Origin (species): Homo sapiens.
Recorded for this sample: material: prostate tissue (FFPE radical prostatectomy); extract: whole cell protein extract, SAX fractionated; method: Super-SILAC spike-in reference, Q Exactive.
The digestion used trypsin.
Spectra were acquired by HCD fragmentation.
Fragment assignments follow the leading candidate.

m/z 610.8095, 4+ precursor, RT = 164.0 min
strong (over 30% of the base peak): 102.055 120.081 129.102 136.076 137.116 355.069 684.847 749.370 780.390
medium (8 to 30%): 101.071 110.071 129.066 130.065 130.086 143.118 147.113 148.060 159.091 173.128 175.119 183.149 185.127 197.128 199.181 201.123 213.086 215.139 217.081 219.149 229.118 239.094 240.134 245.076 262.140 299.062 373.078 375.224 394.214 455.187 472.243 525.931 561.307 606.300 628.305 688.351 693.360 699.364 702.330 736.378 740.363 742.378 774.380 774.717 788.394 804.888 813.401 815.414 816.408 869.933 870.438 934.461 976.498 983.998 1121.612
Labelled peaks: 147.11 (y1), 262.14 (y2), 375.22 (y3), 870.44 (y7), 628.31 (y10(2+)), 684.85 (y11(2+)), 749.37 (y12(2+)), 813.40 (y13(2+)), 869.93 (y14(2+)), 934.46 (y15(2+)), 984.00 (y16(2+)), 780.39 (y19(3+)), 217.08 (b2), 702.33 (b6), 815.41 (b7), 472.24 (b8(2+)), 129.10 (y1-18), 130.09 (y1-17), 740.36 (y12-18(2+)), 804.89 (y13-17(2+)), 606.30 (precursor-18(4+)), 201.12 (internal VE-28), 229.12 (internal VE), 245.08 (internal N(deam)E), 101.07 (imm. Q), 102.06 (imm. E), 120.08 (imm. F), 136.08 (imm. Y)
Call: TN(deam)EKVELQELNDRFANYIDK [confident]
Mods: deamidation on N2; Calculated monoisotopic mass: 2439.1918 Da; Source protein: Vimentin (VIM, P08670); Stretches of unproven order: E3-K4, N11-R13, F14-Y17